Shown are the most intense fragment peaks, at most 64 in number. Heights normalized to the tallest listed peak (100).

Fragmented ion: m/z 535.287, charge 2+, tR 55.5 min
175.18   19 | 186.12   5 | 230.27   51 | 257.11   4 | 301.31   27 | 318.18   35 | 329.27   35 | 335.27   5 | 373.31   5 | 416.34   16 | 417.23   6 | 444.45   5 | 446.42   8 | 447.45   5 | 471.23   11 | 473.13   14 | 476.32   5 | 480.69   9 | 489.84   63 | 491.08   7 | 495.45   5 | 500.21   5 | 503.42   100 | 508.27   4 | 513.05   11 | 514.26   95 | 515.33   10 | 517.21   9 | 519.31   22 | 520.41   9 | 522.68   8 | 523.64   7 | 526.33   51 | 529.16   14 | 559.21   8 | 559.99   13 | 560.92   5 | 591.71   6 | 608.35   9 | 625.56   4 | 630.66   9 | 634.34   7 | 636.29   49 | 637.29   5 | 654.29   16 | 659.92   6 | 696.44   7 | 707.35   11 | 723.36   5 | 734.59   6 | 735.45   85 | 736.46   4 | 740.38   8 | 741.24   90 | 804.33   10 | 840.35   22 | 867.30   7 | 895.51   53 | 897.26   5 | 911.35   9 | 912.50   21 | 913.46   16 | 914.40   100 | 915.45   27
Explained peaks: 175.18 = y1; 335.27 = y2; 654.29 = y5; 741.24 = y6; 329.27 = b1; 416.34 = b2; 636.29 = b4; 735.45 = b5; 895.51 = b6; 318.18 = y2-17; 723.36 = y6-18; 301.31 = a1; 608.35 = a4; 526.33 = parent-18^2; 736.46 = b5 M+1
Peptide: [TMT6plex]-VSGYVC[Carbamidomethyl]R
Certainty: confident
Modified residues: a TMT 6/10/11-plex tag on the N-terminus and carbamidomethylation on C6 | Calculated mass: 1068.5589 Da | Explained intensity: 38% | Backbone bonds with an ion: 5 of 6 | Protein: Uncharacterized protein (PAPYR_3244, A0ABQ8UN42) | Protein positions: 894-900 | Protein's organism: Paratrimastix pyriformis | Order not shown by the fragments: G3-Y4

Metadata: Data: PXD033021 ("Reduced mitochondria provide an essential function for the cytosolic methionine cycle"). Source species: Paratrimastix pyriformis. Conditions of this sample: material: cells; tmt channels: differential centrifugation subcellular fractions (LOPIT). Digestion protease: trypsin. The measurements used Orbitrap Fusion as the mass spectrometer and CID for fragmentation. MS2 resolution: low (0.5 m/z tolerance).